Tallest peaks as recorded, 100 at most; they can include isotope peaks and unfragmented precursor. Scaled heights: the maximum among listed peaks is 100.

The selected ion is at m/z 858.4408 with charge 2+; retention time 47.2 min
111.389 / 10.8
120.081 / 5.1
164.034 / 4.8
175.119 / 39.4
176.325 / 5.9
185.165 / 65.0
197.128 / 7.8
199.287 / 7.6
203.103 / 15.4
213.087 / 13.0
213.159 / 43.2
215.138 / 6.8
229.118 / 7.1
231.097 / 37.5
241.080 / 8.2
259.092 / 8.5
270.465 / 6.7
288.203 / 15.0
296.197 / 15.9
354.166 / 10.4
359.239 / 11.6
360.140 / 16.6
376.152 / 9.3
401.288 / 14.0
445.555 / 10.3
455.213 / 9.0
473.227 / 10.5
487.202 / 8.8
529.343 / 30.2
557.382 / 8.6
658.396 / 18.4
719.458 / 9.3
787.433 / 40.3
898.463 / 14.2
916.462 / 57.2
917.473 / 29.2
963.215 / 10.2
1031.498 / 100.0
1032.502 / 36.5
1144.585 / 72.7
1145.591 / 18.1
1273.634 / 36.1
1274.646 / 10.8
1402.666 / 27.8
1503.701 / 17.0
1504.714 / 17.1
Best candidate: VLTEELDEEEQLLR
Confidence: almost certain, 99%
PTMs: none | Molecular formula: C73H122N18O29 | Theoretical neutral mass: 1714.8625 Da | Intensity explained: 88% | Source protein: Deubiquitinase OTUD6B (OTUD6B, Q8N6M0)
Peak labels:
mz,ion
1031.498,y8+
1144.585,y9+
185.165,a2+
916.462,y7+
213.159,b2+
787.433,y6+
175.119,y1+
231.097,internal-TE
1032.502,y8+ isotope
1273.634,y10+
529.343,y4+
917.473,y7+ isotope
1402.666,y11+
658.396,y5+
1145.591,y9+ isotope
1504.714,y12+ isotope
1503.701,y12+
360.140,internal-TEE
296.197,b3-H2O+
203.103,internal-TE-CO
288.203,y2+
898.463,y7-H2O+
401.288,y3+
213.087,internal-TE-H2O
1274.646,y10+ isotope
473.227,internal-LTEE
487.202,internal-EELD
259.092,internal-EE
241.080,internal-EE-H2O
197.128,internal-LT-H2O
229.118,internal-LD
215.138,internal-LT

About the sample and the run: The origin of the sample is Homo sapiens. Fragmentation method: HCD.